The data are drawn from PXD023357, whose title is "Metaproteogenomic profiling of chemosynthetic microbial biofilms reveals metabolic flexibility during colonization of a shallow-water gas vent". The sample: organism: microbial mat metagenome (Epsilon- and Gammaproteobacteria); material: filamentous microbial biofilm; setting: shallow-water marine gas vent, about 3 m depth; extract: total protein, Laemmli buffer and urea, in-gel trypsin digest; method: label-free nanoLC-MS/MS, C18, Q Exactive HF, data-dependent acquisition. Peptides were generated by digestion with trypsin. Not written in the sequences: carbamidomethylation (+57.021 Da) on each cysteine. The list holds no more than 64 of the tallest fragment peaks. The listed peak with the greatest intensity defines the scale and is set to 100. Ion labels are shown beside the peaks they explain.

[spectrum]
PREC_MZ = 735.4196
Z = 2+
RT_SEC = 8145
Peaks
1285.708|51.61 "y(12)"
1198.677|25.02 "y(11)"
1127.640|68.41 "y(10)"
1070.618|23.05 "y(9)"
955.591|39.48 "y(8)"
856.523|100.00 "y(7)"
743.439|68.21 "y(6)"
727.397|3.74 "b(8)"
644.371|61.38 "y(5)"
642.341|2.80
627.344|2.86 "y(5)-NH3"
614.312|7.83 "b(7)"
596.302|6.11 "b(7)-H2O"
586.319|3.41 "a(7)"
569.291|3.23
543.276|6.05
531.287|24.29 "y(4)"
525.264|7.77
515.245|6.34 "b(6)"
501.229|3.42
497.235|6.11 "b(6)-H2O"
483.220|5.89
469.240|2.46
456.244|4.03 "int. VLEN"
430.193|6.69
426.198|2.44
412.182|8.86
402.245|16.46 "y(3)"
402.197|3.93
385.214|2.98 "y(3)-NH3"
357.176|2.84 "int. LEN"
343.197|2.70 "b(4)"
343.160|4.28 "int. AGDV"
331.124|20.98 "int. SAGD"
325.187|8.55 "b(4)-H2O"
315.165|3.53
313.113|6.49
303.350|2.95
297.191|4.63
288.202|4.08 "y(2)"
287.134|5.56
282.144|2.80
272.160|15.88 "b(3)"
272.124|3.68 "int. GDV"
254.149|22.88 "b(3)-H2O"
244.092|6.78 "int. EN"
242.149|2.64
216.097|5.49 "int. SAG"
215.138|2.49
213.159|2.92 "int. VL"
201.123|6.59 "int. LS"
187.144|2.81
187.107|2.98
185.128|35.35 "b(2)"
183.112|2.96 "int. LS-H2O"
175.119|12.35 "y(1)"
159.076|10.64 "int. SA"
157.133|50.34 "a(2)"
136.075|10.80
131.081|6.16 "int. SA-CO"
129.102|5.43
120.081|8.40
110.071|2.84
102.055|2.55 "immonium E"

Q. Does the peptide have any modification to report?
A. No, there is none to report.

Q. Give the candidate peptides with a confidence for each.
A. ALSAGDVLVLENLR
How sure: almost certain, 99%

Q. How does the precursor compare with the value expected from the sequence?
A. Error in ppm: -0.2 (calculated m/z 735.4197).

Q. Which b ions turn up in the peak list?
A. b2, b3, b4, b6, b7 and b8.

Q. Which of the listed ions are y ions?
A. y1, y2, y3, y4, y5, y6, y7, y8, y9, y10, y11 and y12.